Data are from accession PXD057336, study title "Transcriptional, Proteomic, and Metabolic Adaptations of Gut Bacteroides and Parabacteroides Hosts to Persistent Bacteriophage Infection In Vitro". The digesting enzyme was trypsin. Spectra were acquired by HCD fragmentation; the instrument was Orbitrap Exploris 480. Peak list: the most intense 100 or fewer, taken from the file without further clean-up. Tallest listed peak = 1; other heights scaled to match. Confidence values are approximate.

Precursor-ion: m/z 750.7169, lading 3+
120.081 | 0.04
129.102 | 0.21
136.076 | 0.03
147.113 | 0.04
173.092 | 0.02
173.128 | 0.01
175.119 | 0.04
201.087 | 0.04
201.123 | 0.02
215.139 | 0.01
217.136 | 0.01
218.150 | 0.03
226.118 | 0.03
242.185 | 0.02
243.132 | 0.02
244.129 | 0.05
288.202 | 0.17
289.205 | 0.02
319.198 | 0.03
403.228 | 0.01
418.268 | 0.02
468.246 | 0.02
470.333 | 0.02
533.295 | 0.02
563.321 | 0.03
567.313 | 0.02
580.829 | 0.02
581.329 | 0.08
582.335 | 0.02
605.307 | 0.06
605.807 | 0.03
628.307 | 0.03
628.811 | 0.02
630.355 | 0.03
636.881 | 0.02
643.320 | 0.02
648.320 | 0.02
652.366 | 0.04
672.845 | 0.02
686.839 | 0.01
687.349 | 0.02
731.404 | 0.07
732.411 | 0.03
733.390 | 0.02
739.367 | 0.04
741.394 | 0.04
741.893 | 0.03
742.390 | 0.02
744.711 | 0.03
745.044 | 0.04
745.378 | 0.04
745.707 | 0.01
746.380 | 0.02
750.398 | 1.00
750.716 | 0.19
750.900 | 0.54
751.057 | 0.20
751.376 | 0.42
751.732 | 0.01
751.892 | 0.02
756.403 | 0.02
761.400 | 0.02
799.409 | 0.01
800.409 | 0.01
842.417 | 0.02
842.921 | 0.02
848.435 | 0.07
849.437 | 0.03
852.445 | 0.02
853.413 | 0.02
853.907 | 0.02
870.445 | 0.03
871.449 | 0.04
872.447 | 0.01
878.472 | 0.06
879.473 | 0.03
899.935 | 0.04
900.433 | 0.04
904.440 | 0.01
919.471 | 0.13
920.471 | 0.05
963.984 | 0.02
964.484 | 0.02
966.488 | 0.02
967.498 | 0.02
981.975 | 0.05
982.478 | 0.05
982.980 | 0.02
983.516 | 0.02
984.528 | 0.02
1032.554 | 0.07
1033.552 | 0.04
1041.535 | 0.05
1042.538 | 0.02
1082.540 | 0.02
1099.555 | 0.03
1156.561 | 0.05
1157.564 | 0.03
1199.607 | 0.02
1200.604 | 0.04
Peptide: (pyro)-QVLKDGDINKDYFTQVDIR
Posterior probability: 0.99
Calculated monoisotopic mass: 2249.1328 Da | Mass error: -1.7 ppm | Explained intensity: 31% | Cleavages seen: 14 of 18 | Measured neutral mass: 2249.129 Da
Interpreted peaks: 175.119 is y1, 288.202 is y2, 403.228 is y3, 630.355 is y5, 731.404 is y6, 878.472 is y7, 1041.535 is y8, 1156.561 is y9, 842.417 is y14^2+, 899.935 is y15^2+, 963.984 is y16^2+, 567.313 is b5, 739.367 is b7, 852.445 is b8, 966.488 is b9, 605.307 is b11^2+, 686.839 is b12^2+, 981.975 is b17^2+, 744.711 is p-H2O^3+, 750.716 is p^3+, 120.081 is imm F, 136.076 is imm Y, 289.205 is y2 iso1, 605.807 is b11^2+ iso1, 732.411 is y6 iso1, 745.044 is p-H2O^3+ iso1, 745.378 is p-H2O^3+ iso2, 745.707 is p-H2O^3+ iso3, 751.057 is p^3+ iso1, 842.921 is y14^2+ iso1, 879.473 is y7 iso1, 900.433 is y15^2+ iso1, 964.484 is y16^2+ iso1, 967.498 is b9 iso1, 982.478 is b17^2+ iso1, 982.980 is b17^2+ iso2, 1042.538 is y8 iso1, 1157.564 is y9 iso1